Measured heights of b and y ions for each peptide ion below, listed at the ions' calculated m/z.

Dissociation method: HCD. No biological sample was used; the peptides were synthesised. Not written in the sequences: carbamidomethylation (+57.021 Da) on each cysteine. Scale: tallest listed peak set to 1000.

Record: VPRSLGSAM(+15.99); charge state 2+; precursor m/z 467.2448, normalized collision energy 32
166.053,1000 y1
237.090,210 y2
324.122,20 y3
353.230,30 b3
381.144,20 y4
417.711,80 y8++
440.262,20 b4
553.346,50 b5
610.367,80 b6
697.399,140 b7
737.361,20 y7
768.436,240 b8
834.414,100 y8

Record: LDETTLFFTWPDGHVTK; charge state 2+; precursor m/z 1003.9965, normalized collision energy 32
147.113,50 y1
229.118,250 b2
248.160,90 y2
347.229,80 y3
358.161,140 b3
459.209,90 b4
470.238,20 y8++
484.288,90 y4
541.309,390 y5
560.256,80 b5
656.336,70 y6
673.340,60 b6
753.389,1000 y7
820.409,20 b7
939.468,370 y8
1040.516,390 y9
1187.584,460 y10
1334.653,480 y11
1447.737,130 y12
1548.785,70 y13

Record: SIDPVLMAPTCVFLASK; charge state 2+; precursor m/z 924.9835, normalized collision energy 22
201.123,30 b2
234.145,60 y2
305.182,40 y3
316.150,70 b3
413.203,50 b4
418.266,30 y4
512.271,180 b5
625.356,240 b6
756.396,270 b7
767.412,1000 y14++
824.925,210 y15++
827.433,240 b8
1022.534,780 y9
1093.571,620 y10
1224.612,610 y11
1337.696,280 y12
1533.817,110 y14
1648.844,30 y15

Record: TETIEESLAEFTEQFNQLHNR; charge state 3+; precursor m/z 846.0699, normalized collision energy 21
231.098,614 b2
289.162,24 y2
332.145,325 b3
426.221,36 y3
445.229,108 b4
539.305,12 y4
574.272,84 b5
643.815,36 y10++
703.314,60 b6
717.350,72 y11++
781.406,12 y6
781.871,145 y12++
790.346,12 b7
817.390,325 y13++
873.932,205 y14++
903.431,36 b8
917.448,385 y15++
928.475,12 y7
974.468,24 b9
981.969,494 y16++
1046.490,1000 y17++
1056.533,12 y8
1103.032,385 y18++
1103.510,470 b10
1153.556,940 y19++

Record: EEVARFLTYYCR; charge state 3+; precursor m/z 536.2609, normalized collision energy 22
175.119,30 y1
249.610,120 y3++
259.092,210 b2
331.142,470 y4++
335.150,200 y2
366.687,20 b6++
381.666,350 y5++
423.229,30 b7++
438.208,20 y6++
473.753,30 b8++
498.213,1000 y3
589.792,250 y8++
625.311,750 y9++
661.276,880 y4
674.845,890 y10++
732.367,30 b6
739.366,60 y11++
762.324,930 y5
845.452,30 b7
875.408,40 y6
946.499,20 b8

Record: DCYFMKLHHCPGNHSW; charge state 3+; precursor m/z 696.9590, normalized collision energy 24
205.097,300 y1
276.065,550 b2
292.129,500 y2
429.188,100 y3
439.128,190 b3
497.701,350 y8++
548.241,80 b8++
566.230,90 y9++
586.197,110 b4
600.253,290 y5
616.771,170 b9++
686.820,160 y11++
752.340,340 y12++
825.874,800 y13++
830.845,220 b13++
857.336,200 y7
899.374,620 b14++
907.406,1000 y14++
942.890,240 b15++
958.416,70 b7
1095.475,220 b8

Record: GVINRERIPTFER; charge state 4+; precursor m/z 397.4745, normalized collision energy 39
157.097,150 b2
175.119,1000 y1
226.119,80 y3++
304.162,190 y2
325.169,130 y5++
335.188,570 b6++
401.891,20 y9+++
413.238,220 b7++
439.906,150 y10+++
451.230,350 y3
459.761,80 y7++
469.780,20 b8++
471.593,100 b12+++
477.600,790 y11+++
510.623,20 y12+++
524.283,80 y8++
552.278,260 y4
649.330,540 y5
659.355,10 y10++
669.368,20 b6
762.414,70 y6
765.431,80 y12++

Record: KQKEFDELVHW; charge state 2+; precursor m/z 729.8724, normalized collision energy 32
205.097,150 y1
257.161,140 b2
342.156,1000 y2
385.256,40 b3
441.224,80 y3
509.764,50 b8++
514.298,50 b4
554.309,40 y4
601.796,40 y9++
627.828,180 b10++
661.367,40 b5
665.825,30 y10++
683.351,60 y5
776.394,70 b6
798.378,50 y6
905.436,70 b7
945.446,110 y7
1018.520,160 b8
1074.489,120 y8
1117.589,340 b9
1202.584,190 y9

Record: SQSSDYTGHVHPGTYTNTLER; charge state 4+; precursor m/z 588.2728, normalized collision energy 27
175.119,56 y1
216.098,481 b2
303.130,37 b3
304.162,56 y2
417.246,111 y3
518.293,130 y4
573.585,19 b16+++
576.288,463 y10++
600.257,93 b11++
615.967,37 y16+++
632.336,167 y5
644.818,37 y11++
654.310,56 y17+++
683.320,111 y18+++
694.352,19 y12++
712.331,1000 y19+++
733.384,148 y6
762.881,37 y13++
791.392,148 y14++
809.350,37 b15++
841.916,111 y15++
896.447,56 y7
923.448,56 y16++
980.961,93 y17++
997.495,56 y8
1151.569,37 y10

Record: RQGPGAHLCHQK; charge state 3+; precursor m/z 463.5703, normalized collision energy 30
147.113,290 y1
275.171,60 y2
342.188,100 b3
352.683,820 b7++
409.225,240 b8++
411.706,220 y6++
489.240,390 b9++
496.263,340 b5
557.770,520 b10++
567.300,1000 b6
572.261,140 y4
621.799,330 b11++
685.345,530 y5
704.359,120 b7
977.473,260 b9

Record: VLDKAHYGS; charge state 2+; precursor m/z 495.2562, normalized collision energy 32
213.160,210 b2
326.135,140 y3
389.180,150 y7++
445.722,460 y8++
463.194,280 y4
534.231,110 y5
662.326,210 y6
664.378,350 b6
777.353,1000 y7
890.437,380 y8

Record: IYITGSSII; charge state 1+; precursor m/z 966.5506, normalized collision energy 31
245.186,50 y2
277.155,1000 b2
390.239,250 b3
491.286,160 b4
548.308,90 b5
577.319,110 y6
635.340,40 b6
690.403,40 y7
722.372,100 b7

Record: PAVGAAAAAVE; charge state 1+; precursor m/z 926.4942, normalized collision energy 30
169.097,230 b2
268.166,340 b3
325.187,340 b4
396.224,590 b5
467.261,960 b6
538.298,1000 b7
609.336,730 b8
680.373,900 b9
779.441,180 b10

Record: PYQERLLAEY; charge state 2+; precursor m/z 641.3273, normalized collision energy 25
182.081,1000 y1
261.123,250 b2
382.161,100 y3
450.751,130 b7++
486.269,220 b8++
550.790,980 b9++
787.410,130 b6
893.473,240 y7
900.494,370 b7
971.531,600 b8
1021.531,620 y8
1100.573,530 b9
1184.595,370 y9